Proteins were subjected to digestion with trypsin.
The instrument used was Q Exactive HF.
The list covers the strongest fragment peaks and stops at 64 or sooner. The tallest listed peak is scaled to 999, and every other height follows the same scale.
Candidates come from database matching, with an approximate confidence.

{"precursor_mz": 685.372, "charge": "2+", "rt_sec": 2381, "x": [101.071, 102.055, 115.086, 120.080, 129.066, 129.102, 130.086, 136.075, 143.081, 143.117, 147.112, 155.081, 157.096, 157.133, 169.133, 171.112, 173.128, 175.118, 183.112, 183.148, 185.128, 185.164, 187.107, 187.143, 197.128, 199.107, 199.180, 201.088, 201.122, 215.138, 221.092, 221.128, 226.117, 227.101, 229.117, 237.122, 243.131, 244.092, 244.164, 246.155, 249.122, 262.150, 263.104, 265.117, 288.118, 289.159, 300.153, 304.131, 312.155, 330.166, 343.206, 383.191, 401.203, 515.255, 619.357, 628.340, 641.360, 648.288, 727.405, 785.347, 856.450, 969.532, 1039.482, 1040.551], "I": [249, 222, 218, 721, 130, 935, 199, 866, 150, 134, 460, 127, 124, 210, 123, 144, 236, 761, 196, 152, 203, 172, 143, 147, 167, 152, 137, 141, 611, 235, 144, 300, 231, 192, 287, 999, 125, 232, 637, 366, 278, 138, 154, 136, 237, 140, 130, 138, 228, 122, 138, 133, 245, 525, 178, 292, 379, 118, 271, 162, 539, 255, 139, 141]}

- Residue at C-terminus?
  The residue is arginine (R).

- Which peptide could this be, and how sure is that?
  LSEAIEVLPENR 99%

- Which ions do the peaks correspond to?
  {"imm. E": 102.06, "a2": 173.13, "y1": 175.12, "b2-H2O": 183.11, "b2": 201.12, "internal SEA": 288.12, "y2": 289.16, "b3-H2O": 312.16, "b3": 330.17, "b4-H2O": 383.19, "b4": 401.20, "y4": 515.26, "y5": 628.34, "y6": 727.41, "y7": 856.45, "y8": 969.53}

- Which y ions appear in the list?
  y1, y2, y4, y5, y6, y7 and y8.

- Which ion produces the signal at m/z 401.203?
  You are looking at b4 at m/z 401.203, which corresponds to the first 4 residues (LSEA), charge 1+.

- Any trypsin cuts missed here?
  No site was missed.